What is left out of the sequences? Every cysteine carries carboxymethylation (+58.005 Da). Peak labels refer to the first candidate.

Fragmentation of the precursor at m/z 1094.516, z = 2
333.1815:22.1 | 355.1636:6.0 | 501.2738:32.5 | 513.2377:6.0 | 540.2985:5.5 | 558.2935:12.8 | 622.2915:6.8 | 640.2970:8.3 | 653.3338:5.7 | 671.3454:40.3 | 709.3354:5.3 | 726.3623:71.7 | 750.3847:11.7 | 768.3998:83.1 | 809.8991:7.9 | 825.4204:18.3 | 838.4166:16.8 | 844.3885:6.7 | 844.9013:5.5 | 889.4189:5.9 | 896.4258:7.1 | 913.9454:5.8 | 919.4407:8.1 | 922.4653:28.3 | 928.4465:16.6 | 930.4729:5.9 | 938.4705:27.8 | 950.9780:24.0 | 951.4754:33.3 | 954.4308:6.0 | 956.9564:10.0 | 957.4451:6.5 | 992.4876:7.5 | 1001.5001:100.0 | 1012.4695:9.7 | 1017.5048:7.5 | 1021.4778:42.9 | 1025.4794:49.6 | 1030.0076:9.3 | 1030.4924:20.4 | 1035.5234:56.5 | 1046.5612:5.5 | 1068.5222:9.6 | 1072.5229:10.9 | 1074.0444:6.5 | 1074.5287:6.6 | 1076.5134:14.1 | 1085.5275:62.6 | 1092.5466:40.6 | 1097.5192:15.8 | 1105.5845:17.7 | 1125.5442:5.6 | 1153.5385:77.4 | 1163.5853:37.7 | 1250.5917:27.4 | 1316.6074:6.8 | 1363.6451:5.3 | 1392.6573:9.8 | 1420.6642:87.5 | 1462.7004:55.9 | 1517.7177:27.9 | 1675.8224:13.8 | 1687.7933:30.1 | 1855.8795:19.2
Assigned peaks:
  333.18 y3 +GEK
  501.27 y5 +PA
  558.29 y6 +G
  671.35 y7 +P(ox)
  768.40 y8 +P
  825.42 y9 +G
  938.47 y10 +P(ox)
  1035.52 y11 +P
  1092.55 y12 +G
  1163.59 y13 +A
  1462.70 y16 +P(ox)GE
  809.90 y17²⁺ +R
  1675.82 y18 +G
  838.42 y18²⁺
  922.47 y20²⁺ +PA
  950.98 y21²⁺ +G
  1001.50 y22²⁺ +T
  513.24 b6
  726.36 b8 +GR
  896.43 b10 +P(ox)G
  1025.48 b11 +E
  1153.54 b13 +AG
  1250.59 b14 +P
  1363.65 b15 +P(ox)
  1420.66 b16 +G
  1517.72 b17 +P
  1687.79 b19 +P(ox)G
  1855.88 b21 +PA
  928.45 b21²⁺
  956.96 b22²⁺ +G
  1021.48 b23²⁺ +E
  653.33 y7-H2O
  750.38 y8-H2O
  1017.50 y11-H2O
  1074.53 y12-H2O
  913.95 y20-NH3²⁺
  992.49 y22-H2O²⁺
  709.34 b8-NH3
  919.44 b21-H2O²⁺
  1012.47 b23-H2O²⁺
  1125.54 a13
  1085.53 precursor-H2O²⁺
  355.16 internal EAGP
  951.48 y21²⁺ M+1
Peptide: GETGPAGRP(ox)GEAGPP(ox)GPP(ox)GPAGEK (likely)
Neutral mass: 2187.017 Da

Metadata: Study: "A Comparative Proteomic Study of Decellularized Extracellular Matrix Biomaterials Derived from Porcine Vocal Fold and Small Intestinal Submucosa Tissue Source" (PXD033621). The sample analysed here came from Sus scrofa. Conditions of this sample: material: small intestinal submucosa; treatment: decellularized (commercial). The proteins were cleaved with trypsin. Instrument used: Orbitrap Fusion.